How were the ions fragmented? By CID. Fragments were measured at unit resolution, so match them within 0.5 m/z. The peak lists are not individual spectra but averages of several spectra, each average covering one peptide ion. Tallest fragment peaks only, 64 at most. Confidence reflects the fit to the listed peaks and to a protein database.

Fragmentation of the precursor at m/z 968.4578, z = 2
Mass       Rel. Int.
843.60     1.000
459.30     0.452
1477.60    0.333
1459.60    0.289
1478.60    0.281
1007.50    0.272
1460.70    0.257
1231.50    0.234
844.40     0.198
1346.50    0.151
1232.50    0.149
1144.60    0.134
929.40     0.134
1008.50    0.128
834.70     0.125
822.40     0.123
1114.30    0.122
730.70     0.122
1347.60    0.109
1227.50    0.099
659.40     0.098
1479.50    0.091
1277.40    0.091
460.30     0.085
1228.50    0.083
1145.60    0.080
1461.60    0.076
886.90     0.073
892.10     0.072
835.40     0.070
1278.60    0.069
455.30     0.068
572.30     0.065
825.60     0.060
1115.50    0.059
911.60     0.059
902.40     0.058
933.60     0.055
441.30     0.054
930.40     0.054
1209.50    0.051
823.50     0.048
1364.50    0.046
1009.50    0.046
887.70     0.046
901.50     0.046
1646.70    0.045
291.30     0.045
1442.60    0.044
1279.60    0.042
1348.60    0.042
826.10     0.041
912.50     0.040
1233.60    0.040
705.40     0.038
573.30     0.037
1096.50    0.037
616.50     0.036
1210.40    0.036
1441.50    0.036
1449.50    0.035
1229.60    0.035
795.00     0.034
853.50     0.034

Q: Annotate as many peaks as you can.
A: 291.30 y3 +SGK, 459.30 y5 +PA, 659.40 y7 +SL, 822.40 y8 +Y, 1007.50 y10 +GQ, 1144.60 y11 +H, 1231.50 y12 +S, 616.50 y12++, 795.00 y15++ +ELD, 843.60 y16++ +P, 705.40 b6, 929.40 b8 +SH, 1114.30 b10 +GQ, 1277.40 b11 +Y, 1364.50 b12 +S, 1477.60 b13 +L, 441.30 y5-H2O, 1442.60 y14-NH3, 1096.50 b10-H2O, 901.50 a8, 1346.50 y13 or b12-H2O, 1459.60 y14 or b13-H2O, 460.30 y5 13C, 823.50 y8 13C, 930.40 b8 13C, 1008.50 y10 13C, 1115.50 b10 13C, 1145.60 y11 13C, 1232.50 y12 13C, 1278.60 b11 13C, 1478.60 b13 13C

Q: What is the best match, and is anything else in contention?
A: YSPELDSHGQYSLPASGK, probability 99%